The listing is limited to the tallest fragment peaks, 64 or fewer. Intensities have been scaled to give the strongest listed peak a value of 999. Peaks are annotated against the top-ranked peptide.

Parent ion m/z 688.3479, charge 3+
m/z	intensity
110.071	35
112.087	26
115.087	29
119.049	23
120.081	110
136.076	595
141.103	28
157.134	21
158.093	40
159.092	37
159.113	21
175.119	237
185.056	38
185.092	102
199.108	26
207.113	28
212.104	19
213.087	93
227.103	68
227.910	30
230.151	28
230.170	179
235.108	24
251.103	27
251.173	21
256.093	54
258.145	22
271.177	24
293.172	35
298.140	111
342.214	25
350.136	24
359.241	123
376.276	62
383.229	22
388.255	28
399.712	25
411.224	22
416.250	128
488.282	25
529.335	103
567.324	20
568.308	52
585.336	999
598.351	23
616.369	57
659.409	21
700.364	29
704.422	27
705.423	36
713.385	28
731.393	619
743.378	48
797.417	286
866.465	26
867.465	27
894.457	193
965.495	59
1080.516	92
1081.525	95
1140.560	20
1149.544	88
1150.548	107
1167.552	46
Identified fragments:
585.336,y5
731.393,b4
136.076,Imm-Y
797.417,y7
175.119,y1
894.457,b5
230.170,intact tag
416.250,b1
359.241,y3
298.140,int. PEA
1150.548,b8-H2O 13C
529.335,b2
185.092,int. PD-CO
1081.525,y10-NH3
213.087,int. PD
1080.516,b7
1149.544,b8-H2O
227.103,int. PE
965.495,b6
616.369,b3
568.308,y5-NH3
1167.552,b8
158.093,y1-NH3
159.092,Imm-W
293.172,y5++
700.364,y6
207.113,int. YA-CO
388.255,a1
713.385,b4-H2O
867.465,a5 13C
112.087,Imm-R-NH3
199.108,int. PE-CO
866.465,a5
342.214,y3-NH3
488.282,y4
271.177,y2-NH3
235.108,int. YA
350.136,int. DYA
598.351,b3-H2O
411.224,int. PEAL
567.324,y5-H2O
Best match: (+229.16)-WISDYADSVPDPEALR
Est. probability: 0.99
Monoisotopic mass: 2062.0210 Da; Precursor error: +0.4 ppm; Bonds covered: 14 of 15; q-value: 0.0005; Protein: Ribosomal RNA-processing protein 7 homolog A (RRP7A, Q9Y3A4); Location: 155-170; Precursor neutral mass: 2062.022 Da; Stretches of unproven order: A14-L15

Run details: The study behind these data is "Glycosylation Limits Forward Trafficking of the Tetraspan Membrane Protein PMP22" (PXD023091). The sample analysed here came from Homo sapiens. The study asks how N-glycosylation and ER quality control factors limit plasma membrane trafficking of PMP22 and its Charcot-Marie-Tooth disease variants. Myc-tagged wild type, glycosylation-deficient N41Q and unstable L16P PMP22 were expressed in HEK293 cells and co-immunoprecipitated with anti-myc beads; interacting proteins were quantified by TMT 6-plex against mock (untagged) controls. Conditions of this sample: strain: HEK293; material: cell lysate; treatment: anti-myc co-immunoprecipitation (PMP22 bait); extract: anti-myc immunoprecipitate; method: TMT 6-plex, MudPIT LC-MS/MS. Protease used: trypsin. Peptide fragmentation: HCD.